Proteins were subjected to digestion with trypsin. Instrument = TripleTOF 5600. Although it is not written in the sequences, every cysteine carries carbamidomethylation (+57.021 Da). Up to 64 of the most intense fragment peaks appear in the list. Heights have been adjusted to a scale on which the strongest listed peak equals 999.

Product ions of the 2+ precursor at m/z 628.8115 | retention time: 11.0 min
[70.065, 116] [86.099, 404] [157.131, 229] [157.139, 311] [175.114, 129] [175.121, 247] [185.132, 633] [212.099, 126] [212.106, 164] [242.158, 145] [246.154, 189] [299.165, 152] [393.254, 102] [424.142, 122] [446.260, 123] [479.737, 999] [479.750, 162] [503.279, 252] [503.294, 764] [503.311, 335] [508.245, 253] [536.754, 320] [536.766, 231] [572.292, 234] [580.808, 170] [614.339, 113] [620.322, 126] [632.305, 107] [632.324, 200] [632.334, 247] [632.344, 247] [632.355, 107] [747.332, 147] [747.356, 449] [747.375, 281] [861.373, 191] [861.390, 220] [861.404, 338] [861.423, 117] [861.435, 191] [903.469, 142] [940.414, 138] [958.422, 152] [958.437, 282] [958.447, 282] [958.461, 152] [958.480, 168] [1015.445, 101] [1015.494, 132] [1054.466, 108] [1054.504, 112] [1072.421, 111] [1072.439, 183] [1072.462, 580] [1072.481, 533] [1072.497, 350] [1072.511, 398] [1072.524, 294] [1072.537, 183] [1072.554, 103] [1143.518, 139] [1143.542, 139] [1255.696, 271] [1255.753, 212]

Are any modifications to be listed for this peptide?
No, nothing to report.

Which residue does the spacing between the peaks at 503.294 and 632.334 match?
Gap of 129.040 observed, consistent with residue mass 129.043 for glutamate (E).

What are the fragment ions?
- y(1) +R, 175.121
- y(2) +A, 246.154
- y(5) +GTV, 503.294
- y(6) +E, 632.334
- y(7) +D, 747.356
- y(8) +N, 861.404
- y(9) +P, 958.461
- y(9)++, 479.737
- y(10) +G, 1015.494
- y(10)++, 508.245
- y(11) +G, 1072.497
- y(11)++, 536.754
- y(12) +A, 1143.542
- b(2) +LA, 185.132
- y(11)-H2O, 1054.504
- a(2), 157.131
- P immonium, 70.065
- L/I immonium, 86.099

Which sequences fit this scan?
LAGGPNDEGTVAR
Assignment confidence: confident, 99%

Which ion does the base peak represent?
The peak at m/z 479.737 is y(9)++: the last 9 residues (PNDEGTVAR), charge 2+.

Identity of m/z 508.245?
m/z 508.245 is labelled y(10)++, which refers to the last 10 residues (GPNDEGTVAR), charge 2+.